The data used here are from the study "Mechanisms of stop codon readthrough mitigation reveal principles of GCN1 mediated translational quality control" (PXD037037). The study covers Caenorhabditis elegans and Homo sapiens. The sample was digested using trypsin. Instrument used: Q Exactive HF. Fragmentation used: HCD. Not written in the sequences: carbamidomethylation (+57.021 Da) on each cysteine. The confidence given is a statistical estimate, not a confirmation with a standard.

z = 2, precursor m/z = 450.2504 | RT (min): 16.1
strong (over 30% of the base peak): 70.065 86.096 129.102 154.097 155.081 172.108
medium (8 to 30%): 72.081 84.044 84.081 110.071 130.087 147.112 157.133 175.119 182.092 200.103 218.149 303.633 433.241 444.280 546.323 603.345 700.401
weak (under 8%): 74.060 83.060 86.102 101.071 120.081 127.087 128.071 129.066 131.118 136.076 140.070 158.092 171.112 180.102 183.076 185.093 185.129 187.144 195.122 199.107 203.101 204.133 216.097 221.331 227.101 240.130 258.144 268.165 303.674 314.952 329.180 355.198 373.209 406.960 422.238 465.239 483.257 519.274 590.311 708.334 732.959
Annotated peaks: y1 +K at 147.112, y2 +A at 218.149, y4 +SQ at 433.241, y5 +L at 546.323, y6 +G at 603.345, y7 +P at 700.401, b2 +QA at 200.103, y1-18 at 129.102, y1-17 at 130.087, y3-17 at 329.180, b2-18 at 182.092, b2-17 at 183.076, a1 at 101.071, a2 at 172.108, int PG-28 at 127.087, int PG at 155.081, int GL at 171.112, int SQ at 216.097, int GLS at 258.144, int PGL at 268.165, int PGLS at 355.198, int PGLSQ at 483.257, imm(P) at 70.065, imm(Q-17) at 84.044, imm(K-17) at 84.081, imm(L/I) at 86.096
Top hit: QAPGLSQAK 0.99
PTMs: none | Error: -1.1 ppm | Share of listed intensity explained: 67% | Bond coverage: 6 of 8 | Protein match: SURP and G-patch domain-containing protein 2 (SUGP2, Q8IX01) | Protein positions: 716-724